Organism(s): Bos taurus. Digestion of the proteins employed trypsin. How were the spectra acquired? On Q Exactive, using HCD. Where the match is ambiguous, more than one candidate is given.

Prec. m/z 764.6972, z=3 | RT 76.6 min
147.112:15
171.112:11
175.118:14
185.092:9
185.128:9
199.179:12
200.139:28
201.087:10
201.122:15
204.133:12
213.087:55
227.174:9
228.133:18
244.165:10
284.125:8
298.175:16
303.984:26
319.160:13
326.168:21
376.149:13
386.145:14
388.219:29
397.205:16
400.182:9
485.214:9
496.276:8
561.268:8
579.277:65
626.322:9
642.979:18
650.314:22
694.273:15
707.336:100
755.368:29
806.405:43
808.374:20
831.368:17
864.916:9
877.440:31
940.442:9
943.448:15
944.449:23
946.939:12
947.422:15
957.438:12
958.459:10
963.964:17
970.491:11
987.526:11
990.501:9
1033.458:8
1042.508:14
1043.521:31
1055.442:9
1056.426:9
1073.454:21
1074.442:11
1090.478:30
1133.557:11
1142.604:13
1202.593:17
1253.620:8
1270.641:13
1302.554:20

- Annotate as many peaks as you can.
  147.112: y(1)
171.112: internal-IG
185.092: internal-PD-CO
185.128: internal-IA
200.139: a(2)
204.133: y(2)
213.087: internal-PD
228.133: b(2)
319.160: y(3)
326.168: internal-PDI
376.149: internal-YPD
397.205: internal-PDIA
400.182: b(4)
496.276: internal-PDIAV
561.268: y(5)-H2O
579.277: y(5)
650.314: y(6)
707.336: y(7)
755.368: b(7)
806.405: y(8)
877.440: y(9)
946.939: y(18)(2+)
1073.454: b(10)-NH3
1090.478: b(10)
1202.593: y(12)
1302.554: b(12)

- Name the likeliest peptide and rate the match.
  NIGDINQDGYPDIAVGAPYDGK - high

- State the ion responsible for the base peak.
  m/z 707.336 is labelled y(7), which refers to the last 7 residues (GAPYDGK), charge 1+.

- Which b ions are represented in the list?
  b2, b4, b7, b10 and b12.

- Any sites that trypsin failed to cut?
  No, none.

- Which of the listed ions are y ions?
  y1, y2, y3, y5, y6, y7, y8, y9, y12 and y18.